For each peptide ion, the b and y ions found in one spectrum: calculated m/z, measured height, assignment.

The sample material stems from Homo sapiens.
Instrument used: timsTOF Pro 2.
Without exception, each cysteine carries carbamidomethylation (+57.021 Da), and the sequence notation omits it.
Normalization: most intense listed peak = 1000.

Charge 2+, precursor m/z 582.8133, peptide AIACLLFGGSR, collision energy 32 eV
[319.172,226] <y3>
[376.194,545] <y4>
[416.196,190] <b4>
[523.262,797] <y5>
[529.280,246] <b5>
[636.346,830] <y6>
[642.364,90] <b6>
[749.430,1000] <y7>
[789.433,54] <b7>
[909.461,323] <y8>
[980.498,823] <y9>

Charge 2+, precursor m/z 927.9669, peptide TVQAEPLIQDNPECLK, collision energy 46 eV
[329.182,684] <b3>
[400.219,1000] <b4>
[529.262,404] <b5>
[549.270,544] <y4>
[739.398,162] <b7>
[760.366,662] <y6>
[852.483,485] <b8>
[875.393,860] <y7>
[980.541,382] <b9>
[1003.451,853] <y8>
[1116.535,853] <y9>
[1326.672,676] <y11>

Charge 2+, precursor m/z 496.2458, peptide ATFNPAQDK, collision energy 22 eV
[262.140,363] <y2>
[320.160,278] <b3>
[390.198,368] <y3>
[434.203,437] <b4>
[461.235,396] <y4>
[558.288,853] <y5>
[672.331,678] <y6>
[730.352,287] <b7>
[819.400,1000] <y7>

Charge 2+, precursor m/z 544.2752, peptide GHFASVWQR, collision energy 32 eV
[195.088,113] <b2>
[303.178,261] <y2>
[342.156,209] <b3>
[413.193,271] <b4>
[489.257,249] <y3>
[500.225,300] <b5>
[588.325,165] <y4>
[675.357,633] <y5>
[746.394,817] <y6>
[785.373,129] <b7>
[893.463,1000] <y7>